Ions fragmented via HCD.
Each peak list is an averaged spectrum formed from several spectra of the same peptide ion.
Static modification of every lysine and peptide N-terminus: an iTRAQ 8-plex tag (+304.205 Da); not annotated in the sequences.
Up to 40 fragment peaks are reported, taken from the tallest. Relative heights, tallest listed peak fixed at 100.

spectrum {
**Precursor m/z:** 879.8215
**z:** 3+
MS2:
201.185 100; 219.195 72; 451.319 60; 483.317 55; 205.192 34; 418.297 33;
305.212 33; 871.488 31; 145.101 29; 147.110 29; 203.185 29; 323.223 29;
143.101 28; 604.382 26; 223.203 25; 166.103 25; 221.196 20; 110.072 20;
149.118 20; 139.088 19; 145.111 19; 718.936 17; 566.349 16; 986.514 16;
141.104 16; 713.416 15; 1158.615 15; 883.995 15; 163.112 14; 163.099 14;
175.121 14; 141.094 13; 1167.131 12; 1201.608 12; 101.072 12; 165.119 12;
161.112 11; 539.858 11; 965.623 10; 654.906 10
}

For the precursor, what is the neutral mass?
Neutral mass = 3 × (m/z − 1.00728) = 2636.443 Da.

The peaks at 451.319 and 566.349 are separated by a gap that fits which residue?
The residue matching the gap of 115.030 is aspartate (D), residue mass 115.027.

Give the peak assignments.
| m/z | ion |
|---|---|
| 451.319 | y1 |
| 566.349 | y2 |
| 713.416 | y3 |
| 871.488 | y5 |
| 986.514 | y6 |
| 1201.608 | y8 |
| 418.297 | b1 |
| 965.623 | b3 |
| 483.317 | b3 2+ |
| 539.858 | b4 2+ |
| 604.382 | b5 2+ |
| 654.906 | b6 2+ |
| 718.936 | b7 2+ |
| 883.995 | b10 2+ |
| 101.072 | immonium Q |
| 305.212 | cleaved tag |

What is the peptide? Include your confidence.
LKDLETQSQDGTFDK (99%)

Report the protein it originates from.
Small ribosomal subunit protein uS2 (rpsB, P0A7V0), residues 114 to 128.